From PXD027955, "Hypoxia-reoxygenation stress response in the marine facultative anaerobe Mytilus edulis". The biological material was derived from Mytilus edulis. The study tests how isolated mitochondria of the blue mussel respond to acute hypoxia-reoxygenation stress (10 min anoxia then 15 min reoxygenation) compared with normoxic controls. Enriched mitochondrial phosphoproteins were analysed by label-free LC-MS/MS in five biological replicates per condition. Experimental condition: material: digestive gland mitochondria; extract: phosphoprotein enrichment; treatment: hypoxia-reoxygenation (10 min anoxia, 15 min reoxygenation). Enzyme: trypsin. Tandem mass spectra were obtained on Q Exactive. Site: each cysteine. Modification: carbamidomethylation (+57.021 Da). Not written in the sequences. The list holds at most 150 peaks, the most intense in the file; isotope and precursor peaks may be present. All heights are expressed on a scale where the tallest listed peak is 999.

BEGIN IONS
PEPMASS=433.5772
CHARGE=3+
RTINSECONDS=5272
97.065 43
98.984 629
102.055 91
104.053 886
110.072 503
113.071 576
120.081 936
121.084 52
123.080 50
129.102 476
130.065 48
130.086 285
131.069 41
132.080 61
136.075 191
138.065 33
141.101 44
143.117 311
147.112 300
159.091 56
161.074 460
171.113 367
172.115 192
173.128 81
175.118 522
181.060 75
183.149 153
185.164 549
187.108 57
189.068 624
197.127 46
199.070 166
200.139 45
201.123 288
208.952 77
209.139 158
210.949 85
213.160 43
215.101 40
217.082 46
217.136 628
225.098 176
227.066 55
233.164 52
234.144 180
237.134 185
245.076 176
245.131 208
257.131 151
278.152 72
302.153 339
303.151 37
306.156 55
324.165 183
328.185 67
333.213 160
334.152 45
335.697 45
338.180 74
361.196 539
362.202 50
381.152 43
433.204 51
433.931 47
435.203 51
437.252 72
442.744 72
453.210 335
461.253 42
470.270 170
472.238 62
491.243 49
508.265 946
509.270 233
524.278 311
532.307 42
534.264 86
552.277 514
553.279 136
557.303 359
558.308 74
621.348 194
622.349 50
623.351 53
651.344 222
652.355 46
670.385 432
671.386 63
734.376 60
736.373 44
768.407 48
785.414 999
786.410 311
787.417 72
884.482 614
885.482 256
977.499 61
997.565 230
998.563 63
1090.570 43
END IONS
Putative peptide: IGMLVDLSHVSK
Confidence: confident, 99%
PTMs: none; Calculated monoisotopic mass: 1297.7064 Da; Error: +2.6 ppm; Matched intensity: 38%; Backbone bonds with an ion: 10 of 11; Source protein: Dipeptidase (MEDL_5923, A0A8S3Q5G6); Taxon: Mytilus edulis; Measured neutral mass: 1297.710 Da
Annotation:
ion	m/z
imm M	104.053
imm H	110.072
y1-18	129.102
y1-17	130.086
a2	143.117
y1	147.112
b2	171.113
y2	234.144
b3	302.153
int SHV-18	306.156
int SHV	324.165
int LVD	328.185
y3	333.213
y6^2+	335.697
int LSH	338.180
int LSHV	437.252
y8^2+	442.744
int DLSH	453.210
y4	470.270
y5	557.303
y5 isotope	558.308
y6	670.385
y6 isotope	671.386
y7	785.414
y8	884.482
y8 isotope	885.482
y9	997.565
y9 isotope	998.563